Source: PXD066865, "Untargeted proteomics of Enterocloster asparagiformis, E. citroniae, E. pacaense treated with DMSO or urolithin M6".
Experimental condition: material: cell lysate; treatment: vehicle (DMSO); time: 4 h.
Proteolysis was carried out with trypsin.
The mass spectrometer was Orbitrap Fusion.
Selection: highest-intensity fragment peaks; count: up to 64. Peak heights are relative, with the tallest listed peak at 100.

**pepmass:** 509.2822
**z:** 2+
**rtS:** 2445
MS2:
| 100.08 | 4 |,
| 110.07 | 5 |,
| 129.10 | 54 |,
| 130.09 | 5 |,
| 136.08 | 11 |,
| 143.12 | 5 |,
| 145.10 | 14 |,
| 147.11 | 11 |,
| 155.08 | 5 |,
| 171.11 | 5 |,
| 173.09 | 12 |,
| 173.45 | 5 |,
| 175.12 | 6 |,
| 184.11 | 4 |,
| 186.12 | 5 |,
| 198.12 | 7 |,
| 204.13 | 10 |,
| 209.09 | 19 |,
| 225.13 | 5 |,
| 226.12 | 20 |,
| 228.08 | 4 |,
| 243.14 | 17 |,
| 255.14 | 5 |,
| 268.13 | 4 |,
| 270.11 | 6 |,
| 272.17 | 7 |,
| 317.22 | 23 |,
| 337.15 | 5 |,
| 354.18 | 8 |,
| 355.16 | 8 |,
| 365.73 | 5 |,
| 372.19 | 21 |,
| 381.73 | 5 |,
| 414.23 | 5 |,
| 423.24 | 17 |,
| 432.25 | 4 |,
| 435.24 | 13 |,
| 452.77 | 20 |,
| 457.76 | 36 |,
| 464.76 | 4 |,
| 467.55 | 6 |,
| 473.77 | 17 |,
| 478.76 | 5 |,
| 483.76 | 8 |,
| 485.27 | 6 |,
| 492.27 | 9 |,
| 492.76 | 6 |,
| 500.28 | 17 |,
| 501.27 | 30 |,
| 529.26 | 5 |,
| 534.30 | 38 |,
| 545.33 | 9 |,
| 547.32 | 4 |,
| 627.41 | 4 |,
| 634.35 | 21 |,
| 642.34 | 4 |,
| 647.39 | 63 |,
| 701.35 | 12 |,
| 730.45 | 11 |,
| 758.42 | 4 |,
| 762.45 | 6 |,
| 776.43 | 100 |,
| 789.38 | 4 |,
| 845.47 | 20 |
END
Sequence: ATDGKLDLGK
Confidence in the match: 0.99
Runners-up: n/a
PTMs: none
Formula: C43H76N12O16
Precursor mass error: -0.4 ppm
Share of listed intensity explained: 32%
Bonds covered: 8 of 9
Residues the ladder does not order: G4-K5
Peak identities:
147.11 → y1+
204.13 → y2+
317.22 → y3+
432.25 → y4+
545.33 → y5+
730.45 → y7+
365.73 → y7++
845.47 → y8+
423.24 → y8++
473.77 → y9++
173.09 → b2+
701.35 → b7+
129.10 → y1-H2O+
130.09 → y1-NH3+
186.12 → y2-H2O+
414.23 → y4-H2O+
464.76 → y9-H2O++
155.08 → b2-H2O+
270.11 → b3-H2O+
145.10 → a2+
500.28 → p-H2O++